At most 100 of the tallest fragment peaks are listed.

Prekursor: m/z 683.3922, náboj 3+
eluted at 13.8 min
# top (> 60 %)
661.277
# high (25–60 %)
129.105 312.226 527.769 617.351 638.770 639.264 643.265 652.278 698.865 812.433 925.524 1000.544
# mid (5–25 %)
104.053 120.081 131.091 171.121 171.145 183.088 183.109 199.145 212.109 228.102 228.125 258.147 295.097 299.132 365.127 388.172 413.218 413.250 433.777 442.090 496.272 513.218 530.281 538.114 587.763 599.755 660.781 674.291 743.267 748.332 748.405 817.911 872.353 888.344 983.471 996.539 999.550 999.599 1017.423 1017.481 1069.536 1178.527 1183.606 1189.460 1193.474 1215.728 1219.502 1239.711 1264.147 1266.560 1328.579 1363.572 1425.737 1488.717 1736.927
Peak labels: {"b(2)": 199.145, "internal SIG": 258.147, "b(3)": 312.226, "y(17)+++": 617.351, "y(13)++": 698.865, "y(14)++": 748.405, "y(15)++": 812.433, "y(17)++": 925.524, "y(16)": 1736.927}
Top candidate: VVLIQVSSKPQAHSIGQTR
Confidence: 90%
PTMs: none
Molecular formula: C89H154N28O27
Monoisotopic mass: 2047.1538 Da
Precursor error: +0.5 ppm
Intensity explained: 24%
Bond coverage: 5 of 18
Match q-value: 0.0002
Precursor neutral mass: 2047.155 Da

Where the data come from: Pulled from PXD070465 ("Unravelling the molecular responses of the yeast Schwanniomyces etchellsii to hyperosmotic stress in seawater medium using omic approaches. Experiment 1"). The sample: organism: Schwanniomyces etchellsii; strain: CECT 11406; material: yeast cells. The peptides come from proteins digested with trypsin. The mass spectrometer was TripleTOF 6600+.